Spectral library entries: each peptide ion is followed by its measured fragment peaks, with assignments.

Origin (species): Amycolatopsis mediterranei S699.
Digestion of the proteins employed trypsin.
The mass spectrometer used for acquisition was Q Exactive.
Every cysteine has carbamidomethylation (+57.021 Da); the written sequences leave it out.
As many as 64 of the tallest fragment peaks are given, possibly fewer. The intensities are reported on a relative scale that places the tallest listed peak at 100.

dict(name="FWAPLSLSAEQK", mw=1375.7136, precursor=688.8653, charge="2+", mz_array=[101.071, 110.072, 120.081, 129.102, 130.065, 141.102, 147.113, 159.092, 169.097, 175.086, 175.118, 178.053, 183.150, 185.166, 187.087, 194.387, 205.098, 211.144, 217.097, 258.144, 275.172, 276.134, 288.133, 298.176, 306.159, 315.205, 334.155, 386.204, 405.191, 406.195, 475.254, 476.255, 487.271, 487.776, 562.286, 563.282, 570.366, 602.323, 675.369, 676.363, 681.364, 684.368, 716.363, 762.399, 763.400, 797.444, 803.403, 876.485, 956.509, 972.532, 973.534, 974.538, 1043.565, 1044.573, 1045.576], intensity_array=[5, 4, 68, 9, 30, 6, 8, 23, 5, 76, 5, 7, 17, 5, 15, 4, 13, 8, 9, 5, 5, 5, 21, 6, 55, 7, 79, 6, 5, 6, 5, 5, 17, 21, 6, 25, 5, 5, 6, 15, 6, 14, 5, 15, 34, 18, 16, 14, 6, 18, 82, 100, 5, 30, 47], label=["Imm-Q", "", "Imm-F", "y1-H2O", "", "", "y1", "Imm-W", "", "", "", "", "", "", "", "", "", "", "", "y2-NH3", "y2", "", "", "internal PLS", "a2", "", "b2", "y3-H2O", "b3", "", "y4", "", "", "", "y5", "", "", "", "y6", "", "", "", "", "y7", "", "b7-H2O", "", "", "", "y9", "b9", "b9 iso1", "y10", "", ""])
How sure: 99%

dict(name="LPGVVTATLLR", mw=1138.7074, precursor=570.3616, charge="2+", mz_array=[86.097, 127.086, 129.102, 155.081, 175.119, 183.148, 204.134, 211.144, 226.153, 254.150, 268.165, 288.204, 325.224, 339.239, 353.218, 367.234, 457.276, 502.335, 513.819, 552.350, 573.369, 674.419, 773.486, 872.555, 929.578, 1026.628], intensity_array=[33, 5, 5, 51, 7, 30, 5, 16, 16, 63, 23, 6, 20, 32, 25, 19, 20, 14, 63, 20, 31, 92, 100, 22, 75, 8], label=["Imm-L/I", "internal PG-CO", "", "internal PG", "y1", "a2", "", "b2", "", "internal PGV", "b3", "y2", "", "a4", "internal PGVV", "b4", "", "y4", "y10²⁺", "", "y5", "y6", "y7", "y8", "y9", "y10"])
How sure: 99%

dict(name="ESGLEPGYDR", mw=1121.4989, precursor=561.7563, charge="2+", mz_array=[84.045, 84.081, 86.097, 102.055, 110.071, 112.087, 115.087, 115.123, 120.080, 129.102, 130.086, 136.076, 143.118, 147.112, 152.057, 160.042, 167.051, 171.076, 171.112, 173.128, 175.119, 178.053, 181.060, 181.097, 189.086, 197.127, 199.070, 201.123, 207.992, 209.091, 210.025, 210.087, 215.139, 217.081, 243.133, 244.164, 245.076, 256.093, 258.144, 260.197, 274.100, 288.203, 290.145, 300.155, 301.152, 304.144, 333.185, 341.181, 344.098, 344.697, 359.190, 369.174, 387.183, 510.224, 543.305, 544.269, 590.256, 607.282, 663.337, 718.312, 736.323, 778.351, 879.395, 906.423], intensity_array=[3, 7, 58, 7, 7, 2, 2, 8, 3, 8, 2, 2, 9, 6, 2, 2, 2, 6, 8, 2, 28, 20, 5, 2, 5, 6, 6, 4, 5, 4, 11, 2, 10, 6, 6, 2, 2, 2, 2, 3, 8, 19, 2, 2, 2, 9, 5, 22, 17, 3, 6, 7, 2, 7, 2, 2, 2, 100, 2, 9, 15, 2, 6, 10], label=["Imm-E-H2O", "", "Imm-L/I", "a1", "", "Imm-R-NH3", "", "", "", "", "", "Imm-Y", "internal GL-CO", "", "", "", "", "", "internal GL", "", "y1", "", "", "", "a2", "", "b2-H2O", "", "", "", "", "", "internal LE-CO", "b2", "internal LE", "", "", "b3-H2O", "internal SGL", "", "b3", "", "y2", "internal GLE", "", "y5²⁺", "", "", "", "", "a4", "b4-H2O", "b4", "y4", "", "", "y5-NH3", "y5", "", "y6-H2O", "y6", "", "", "y8"])
How sure: 99%

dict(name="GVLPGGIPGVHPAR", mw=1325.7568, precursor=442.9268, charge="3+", mz_array=[102.055, 110.071, 120.081, 127.087, 129.102, 143.118, 155.081, 157.097, 171.112, 172.108, 173.092, 175.119, 183.149, 184.108, 200.140, 201.087, 211.144, 212.103, 225.160, 226.157, 228.134, 240.637, 246.156, 254.150, 270.181, 297.191, 318.682, 325.187, 343.208, 353.201, 353.535, 358.198, 363.213, 367.208, 368.158, 391.207, 394.246, 424.253, 451.267, 465.247, 479.262, 480.267, 529.299, 529.799, 550.331, 559.299, 573.337, 578.326, 579.333, 618.331, 636.356, 673.372, 686.421, 715.396, 716.386, 733.409, 734.566, 903.516, 904.517, 960.536, 961.539], intensity_array=[1, 29, 2, 5, 37, 7, 23, 24, 1, 1, 4, 13, 3, 1, 4, 4, 1, 68, 6, 2, 2, 9, 1, 4, 8, 69, 3, 24, 43, 16, 35, 5, 4, 58, 1, 9, 1, 1, 1, 1, 5, 19, 3, 8, 4, 2, 5, 7, 8, 2, 9, 1, 7, 2, 6, 100, 1, 1, 3, 6, 7], label=["", "Imm-H", "", "internal PG-CO", "a2", "internal GI-CO", "internal PG", "b2", "internal GI", "y3²⁺", "", "y1", "internal LP-CO", "", "", "", "internal LP", "internal PGG", "", "", "internal GGI", "y4²⁺", "y2", "internal PGV", "b3", "", "y6²⁺", "internal LPGG", "y3", "y11³⁺", "", "", "", "y7²⁺", "", "internal PGVH", "", "b5", "", "", "internal PGGIPG", "y4", "y11²⁺", "", "", "internal PGVHPA", "", "", "y5", "", "y6", "", "", "", "y7-NH3", "y7", "", "y9", "", "y10", "y10 iso1"])
How sure: 99%

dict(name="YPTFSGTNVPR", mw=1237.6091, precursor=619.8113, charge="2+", mz_array=[86.097, 101.071, 104.017, 110.072, 120.081, 129.102, 136.075, 143.117, 144.076, 147.113, 158.092, 159.076, 171.112, 172.072, 175.119, 178.053, 181.098, 183.113, 193.097, 199.107, 210.026, 221.128, 233.127, 243.145, 249.123, 255.145, 261.123, 271.141, 272.171, 328.166, 332.160, 344.160, 362.171, 384.225, 387.199, 427.196, 444.221, 480.749, 485.283, 529.273, 538.277, 543.285, 586.329, 587.342, 602.328, 630.322, 643.351, 730.384, 737.366, 741.352, 743.402, 804.405, 814.411, 854.433, 877.452, 899.457, 914.461, 926.544, 960.491, 967.517, 978.498, 988.477, 1012.540, 1075.563], intensity_array=[32, 3, 4, 10, 11, 14, 44, 3, 4, 3, 3, 3, 17, 3, 28, 100, 10, 2, 3, 20, 10, 9, 26, 20, 3, 4, 18, 17, 18, 4, 4, 4, 9, 3, 5, 3, 16, 11, 8, 3, 34, 4, 5, 3, 12, 19, 29, 64, 3, 5, 16, 3, 3, 12, 58, 3, 3, 4, 4, 16, 71, 4, 4, 17], label=["", "", "", "", "Imm-F", "", "Imm-Y", "", "", "", "y1-NH3", "internal GT", "internal PT-CO", "", "y1", "", "internal PT-H2O", "", "", "internal PT", "", "internal TF-CO", "a2", "", "internal TF", "y2-NH3", "b2", "", "y2", "", "", "b3-H2O", "b3", "", "", "", "", "y9-H2O²⁺", "y4", "y10-H2O²⁺", "y10²⁺", "", "y5", "", "", "", "y6", "y7", "", "", "", "", "", "", "y8", "", "", "", "y9-H2O", "", "y9", "", "", ""])
How sure: 99%